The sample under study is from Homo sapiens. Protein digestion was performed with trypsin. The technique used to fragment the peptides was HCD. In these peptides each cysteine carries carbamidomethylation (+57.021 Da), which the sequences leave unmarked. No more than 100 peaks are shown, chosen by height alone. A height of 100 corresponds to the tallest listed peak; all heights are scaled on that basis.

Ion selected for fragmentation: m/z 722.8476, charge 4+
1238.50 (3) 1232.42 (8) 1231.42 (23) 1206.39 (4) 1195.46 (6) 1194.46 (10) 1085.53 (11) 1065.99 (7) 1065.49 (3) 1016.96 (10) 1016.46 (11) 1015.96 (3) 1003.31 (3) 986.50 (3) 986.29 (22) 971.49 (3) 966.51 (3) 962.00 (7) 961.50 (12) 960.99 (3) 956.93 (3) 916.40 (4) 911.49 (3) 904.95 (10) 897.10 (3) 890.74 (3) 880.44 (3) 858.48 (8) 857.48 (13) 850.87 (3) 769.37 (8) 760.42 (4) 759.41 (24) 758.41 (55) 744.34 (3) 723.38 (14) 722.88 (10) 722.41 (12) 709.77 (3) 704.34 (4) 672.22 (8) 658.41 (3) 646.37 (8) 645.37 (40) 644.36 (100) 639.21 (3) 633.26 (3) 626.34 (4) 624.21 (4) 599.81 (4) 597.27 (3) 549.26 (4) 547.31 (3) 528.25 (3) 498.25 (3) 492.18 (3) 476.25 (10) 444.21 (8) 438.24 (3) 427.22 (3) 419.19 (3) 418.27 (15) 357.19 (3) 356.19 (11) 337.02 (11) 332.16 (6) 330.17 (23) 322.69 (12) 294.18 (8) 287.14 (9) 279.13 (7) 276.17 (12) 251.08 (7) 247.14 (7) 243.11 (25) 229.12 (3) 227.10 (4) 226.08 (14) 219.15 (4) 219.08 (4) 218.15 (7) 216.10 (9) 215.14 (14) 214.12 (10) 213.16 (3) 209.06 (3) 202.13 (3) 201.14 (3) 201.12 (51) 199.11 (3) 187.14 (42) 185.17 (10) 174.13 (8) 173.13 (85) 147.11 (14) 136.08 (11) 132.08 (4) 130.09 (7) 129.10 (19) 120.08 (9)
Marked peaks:
mz,ion
147.11,y1 +K
218.15,y2 +A
418.27,y4 +SL
547.31,y5 +E
644.36,y6 +P
322.69,y6(2+)
758.41,y7 +N
857.48,y8 +V
201.12,b2 +SL
332.16,b3 +M
419.19,b4 +S
1015.96,b19(2+)
1065.49,b20(2+) +V
890.74,b25(3+)
129.10,y1-H2O
130.09,y1-NH3
173.13,a2
199.11,int PE-CO
214.12,int VN
219.08,int MS
227.10,int PE
229.12,int EV
330.17,int TEV
427.22,int PESL
498.25,int PESLA
174.13,a2 iso1
202.13,b2 iso1
645.37,y6 iso1
646.37,y6 iso2
759.41,y7 iso1
760.42,y7 iso2
858.48,y8 iso1
1016.46,b19(2+) iso1
1016.96,b19(2+) iso2
1065.99,b20(2+) iso1
Peptide call: SLMSLGNEAEEKHSSEATEVNPESLAK selected as M+1 0.85
Modified residues: none | Formula: C119H195N33O48S | Monoisotopic mass: 2886.3553 Da | Matched intensity: 54% | Bond coverage: 10 of 26 | Protein: Zinc finger ZZ-type and EF-hand domain-containing protein 1 (ZZEF1, O43149) | Organism: Homo sapiens | Order not shown by the fragments: S1-L2, L5-E19, S24-L25